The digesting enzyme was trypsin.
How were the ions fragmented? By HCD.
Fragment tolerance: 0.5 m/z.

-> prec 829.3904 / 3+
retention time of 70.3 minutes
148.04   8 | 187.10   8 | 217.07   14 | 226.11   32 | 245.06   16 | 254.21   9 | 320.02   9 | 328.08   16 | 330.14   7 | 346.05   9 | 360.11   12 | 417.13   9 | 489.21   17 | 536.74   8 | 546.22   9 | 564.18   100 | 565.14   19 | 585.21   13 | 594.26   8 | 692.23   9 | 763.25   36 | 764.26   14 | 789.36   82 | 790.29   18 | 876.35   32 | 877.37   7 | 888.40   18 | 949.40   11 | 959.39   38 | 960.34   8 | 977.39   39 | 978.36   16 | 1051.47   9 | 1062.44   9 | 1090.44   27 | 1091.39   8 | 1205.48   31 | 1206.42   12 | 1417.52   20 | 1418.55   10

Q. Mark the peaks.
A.
148.04: y1
187.10: y2-H2O
226.11: a2
254.21: b2
320.02: y3
489.21: b8^2
536.74: b9-H2O^2
546.22: y5-H2O or b9^2
564.18: y5
565.14: y5 isotope
594.26: b10-H2O^2
692.23: y6
763.25: b6
764.26: b6 isotope
789.36: y7
790.29: y7 isotope
876.35: b7
877.37: b7 isotope
888.40: y8
949.40: a8
959.39: b8-H2O
977.39: b8
978.36: b8 isotope
1051.47: y9
1062.44: a9
1090.44: b9
1091.39: b9 isotope
1205.48: b10
1206.42: b10 isotope
1417.52: b12-H2O
1418.55: b12-H2O isotope

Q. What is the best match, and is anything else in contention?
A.
- RPC[+57.0215]FSDLTLDETYVPKPFDGE, probability 0.99

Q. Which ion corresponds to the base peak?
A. Ion: y5. m/z: 564.18. Corresponds to the last 5 residues (PFDGE), charge 1+.